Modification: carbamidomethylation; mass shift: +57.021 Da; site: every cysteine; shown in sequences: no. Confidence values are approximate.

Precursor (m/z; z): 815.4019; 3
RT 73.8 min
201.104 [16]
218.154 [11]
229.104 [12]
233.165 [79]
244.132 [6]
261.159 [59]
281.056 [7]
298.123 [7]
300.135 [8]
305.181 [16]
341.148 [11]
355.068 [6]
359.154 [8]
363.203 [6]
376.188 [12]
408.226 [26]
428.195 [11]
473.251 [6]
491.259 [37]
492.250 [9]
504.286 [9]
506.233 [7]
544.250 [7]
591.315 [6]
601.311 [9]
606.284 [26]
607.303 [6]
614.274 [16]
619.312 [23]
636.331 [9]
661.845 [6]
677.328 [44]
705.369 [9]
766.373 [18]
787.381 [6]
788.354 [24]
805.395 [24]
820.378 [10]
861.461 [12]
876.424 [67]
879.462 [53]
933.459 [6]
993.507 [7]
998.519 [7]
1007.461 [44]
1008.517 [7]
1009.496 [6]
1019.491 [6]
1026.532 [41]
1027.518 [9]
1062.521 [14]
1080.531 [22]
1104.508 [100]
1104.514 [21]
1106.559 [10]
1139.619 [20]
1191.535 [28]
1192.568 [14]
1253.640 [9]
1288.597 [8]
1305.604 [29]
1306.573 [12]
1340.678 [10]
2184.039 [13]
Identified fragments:
- y2 +AK, 218.15
- y3 +S, 305.18
- y4 +W, 491.26
- y5 +D, 606.28
- y6 +A, 677.33
- y7 +Q, 805.40
- y8 +A, 876.42
- y9 +M, 1007.46
- y10 +P, 1104.51
- y11 +S, 1191.54
- y12 +N, 1305.60
- y19, 2184.04
- b2 +FL, 261.16
- b3 +F, 408.23
- b5 +LD, 636.33
- b7 +KD, 879.46
- b8 +F, 1026.53
- b9 +I, 1139.62
- b10 +N, 1253.64
- b11 +S, 1340.68
- y4-18, 473.25
- y7-18, 787.38
- y7-17, 788.35
- y10-17(2+), 544.25
- b7-18, 861.46
- b8-18, 1008.52
- b8-17, 1009.50
- b11-18(2+), 661.85
- a2, 233.17
- int. PMA, 300.14
- int. DKD, 359.15
- int. FLD, 376.19
- int. PMAQ, 428.20
Interpretation: FLFLDKDFINSPMAQADWSAK [99%]
Chemical formula: C114H166N26O32S | Monoisotopic mass: 2443.1882 Da | Mass error: -1.8 ppm | Bond coverage: 16 of 20 | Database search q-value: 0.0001 | Observed mass: 2443.184 Da | Order not shown by the fragments: F1-L2, L4-D5, K6-D7, A20-K21

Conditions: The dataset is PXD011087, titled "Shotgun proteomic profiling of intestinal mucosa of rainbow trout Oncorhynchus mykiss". The sample comes from Oncorhynchus mykiss. The sample: material: posterior intestinal mucosa; treatment: mock exposure (sterile tryptic soya broth); time: 3 days post exposure; extract: FASP tryptic digest. For digestion, trypsin was used. Analysis was carried out on TripleTOF 5600.